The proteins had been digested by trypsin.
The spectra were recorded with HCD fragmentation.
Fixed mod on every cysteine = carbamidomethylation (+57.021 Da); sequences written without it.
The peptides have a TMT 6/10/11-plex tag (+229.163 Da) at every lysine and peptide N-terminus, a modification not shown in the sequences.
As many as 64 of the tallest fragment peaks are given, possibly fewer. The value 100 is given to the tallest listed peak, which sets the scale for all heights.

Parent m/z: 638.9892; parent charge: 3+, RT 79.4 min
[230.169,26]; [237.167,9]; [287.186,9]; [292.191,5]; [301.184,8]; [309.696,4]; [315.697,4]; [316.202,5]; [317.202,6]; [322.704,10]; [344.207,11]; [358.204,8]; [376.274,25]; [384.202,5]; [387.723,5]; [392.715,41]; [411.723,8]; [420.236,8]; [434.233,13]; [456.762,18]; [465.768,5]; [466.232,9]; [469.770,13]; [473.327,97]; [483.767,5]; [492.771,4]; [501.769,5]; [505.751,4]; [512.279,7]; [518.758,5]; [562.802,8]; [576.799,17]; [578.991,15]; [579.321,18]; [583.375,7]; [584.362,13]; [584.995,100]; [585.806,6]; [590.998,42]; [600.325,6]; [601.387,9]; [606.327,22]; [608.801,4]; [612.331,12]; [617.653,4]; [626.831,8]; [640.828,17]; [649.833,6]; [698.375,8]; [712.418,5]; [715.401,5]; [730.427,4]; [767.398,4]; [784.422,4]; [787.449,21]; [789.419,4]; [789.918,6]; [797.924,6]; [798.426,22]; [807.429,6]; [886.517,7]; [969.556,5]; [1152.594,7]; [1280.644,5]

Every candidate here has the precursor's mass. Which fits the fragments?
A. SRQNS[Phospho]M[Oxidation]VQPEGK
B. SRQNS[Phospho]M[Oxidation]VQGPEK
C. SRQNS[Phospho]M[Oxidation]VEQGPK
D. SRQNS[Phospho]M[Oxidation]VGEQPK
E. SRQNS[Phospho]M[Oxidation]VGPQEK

Choice D (SRQNS[Phospho]M[Oxidation]VGEQPK). Matched b and y ions stand at 7 for A, 7 for B, 9 for C, 11 for D and 8 for E.

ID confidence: 99%
Peak annotations:
mz,ion
230.17,cleaved tag
237.17,y2++
301.18,b3++
317.20,b1
358.20,b4++
376.27,y1
392.72,b5-H3PO4++
466.23,b6-H3PO4++
473.33,y2
583.38,y3-H2O
584.36,y3-NH3
601.39,y3
606.33,prec-H3PO4+++
608.80,b9-H3PO4++
617.65,prec-CH4SO+++
698.38,b4-NH3
712.42,y4-H2O
715.40,b4
730.43,y4
784.42,b5-H3PO4
787.45,y5
886.52,y6
969.56,y7-CH4SO